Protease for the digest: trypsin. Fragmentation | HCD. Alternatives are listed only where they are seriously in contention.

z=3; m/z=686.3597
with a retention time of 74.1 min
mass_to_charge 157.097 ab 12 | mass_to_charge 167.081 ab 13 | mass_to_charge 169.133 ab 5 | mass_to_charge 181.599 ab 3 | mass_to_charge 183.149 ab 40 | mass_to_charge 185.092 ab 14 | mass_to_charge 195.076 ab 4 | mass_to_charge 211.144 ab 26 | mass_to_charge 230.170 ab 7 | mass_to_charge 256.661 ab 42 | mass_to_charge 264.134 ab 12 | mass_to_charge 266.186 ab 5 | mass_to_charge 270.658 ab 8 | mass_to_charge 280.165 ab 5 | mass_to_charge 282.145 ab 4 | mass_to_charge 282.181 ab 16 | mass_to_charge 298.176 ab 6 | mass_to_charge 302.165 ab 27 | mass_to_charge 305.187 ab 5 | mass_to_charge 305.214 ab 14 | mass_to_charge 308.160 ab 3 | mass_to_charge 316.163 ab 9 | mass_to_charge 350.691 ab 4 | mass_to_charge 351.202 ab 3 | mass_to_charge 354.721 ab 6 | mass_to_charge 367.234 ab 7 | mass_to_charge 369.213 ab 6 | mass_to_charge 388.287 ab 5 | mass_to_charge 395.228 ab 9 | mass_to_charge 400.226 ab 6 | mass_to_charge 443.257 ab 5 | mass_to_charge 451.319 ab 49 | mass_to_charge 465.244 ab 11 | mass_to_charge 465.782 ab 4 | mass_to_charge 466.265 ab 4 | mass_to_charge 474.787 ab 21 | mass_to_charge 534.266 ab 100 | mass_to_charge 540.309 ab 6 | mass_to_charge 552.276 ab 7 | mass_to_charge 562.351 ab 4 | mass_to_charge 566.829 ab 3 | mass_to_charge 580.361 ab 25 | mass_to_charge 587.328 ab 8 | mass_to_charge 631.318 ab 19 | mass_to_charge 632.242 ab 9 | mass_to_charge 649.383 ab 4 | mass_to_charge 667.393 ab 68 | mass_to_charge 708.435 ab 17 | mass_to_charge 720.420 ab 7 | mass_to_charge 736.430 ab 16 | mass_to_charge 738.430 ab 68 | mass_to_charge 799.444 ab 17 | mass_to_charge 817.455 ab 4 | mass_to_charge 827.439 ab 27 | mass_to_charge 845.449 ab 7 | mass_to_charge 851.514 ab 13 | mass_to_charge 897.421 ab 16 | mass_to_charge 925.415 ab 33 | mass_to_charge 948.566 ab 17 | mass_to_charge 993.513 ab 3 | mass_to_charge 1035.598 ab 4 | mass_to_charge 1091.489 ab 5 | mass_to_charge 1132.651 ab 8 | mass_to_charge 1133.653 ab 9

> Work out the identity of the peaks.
[(451.319, "y1+"), (580.361, "y2+"), (667.393, "y3+"), (738.430, "y4+"), (851.514, "y5+"), (948.566, "y6+"), (474.787, "y6++"), (1035.598, "y7+"), (1132.651, "y8+"), (566.829, "y8++"), (465.244, "b1+"), (632.242, "b2+"), (925.415, "b5+"), (562.351, "y2-H2O+"), (649.383, "y3-H2O+"), (720.420, "y4-H2O+"), (465.782, "y6-H2O++"), (534.266, "b2-H3PO4+"), (631.318, "b3-H3PO4+"), (827.439, "b5-H3PO4+"), (1091.489, "b7-H2O+"), (897.421, "a5+"), (157.097, "int. PS-CO"), (167.081, "int. PS-H2O"), (183.149, "int. PL-CO"), (185.092, "int. PS"), (211.144, "int. PL"), (264.134, "int. PSP-H2O"), (280.165, "int. SPL-H2O"), (282.145, "int. PSP"), (282.181, "int. PLA"), (298.176, "int. SPL"), (369.213, "int. SPLA"), (395.228, "int. PSPL"), (466.265, "int. PSPLA"), (305.214, "cleaved tag"), (1133.653, "y8+ isotope")]

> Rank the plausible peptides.
1. [+304.2071]-C[+57.0215]S[+79.9663]PPVPSPLASEK[+304.2071] (confident)

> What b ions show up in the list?
b1, b2 and b5.

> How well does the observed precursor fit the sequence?
Computed m/z 686.3593, giving +0.6 ppm error.

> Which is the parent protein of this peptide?
Ubiquitin carboxyl-terminal hydrolase 10 (Usp10, P52479), residues 358 to 370.

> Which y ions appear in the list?
y1, y2, y3, y4, y5, y6, y7 and y8.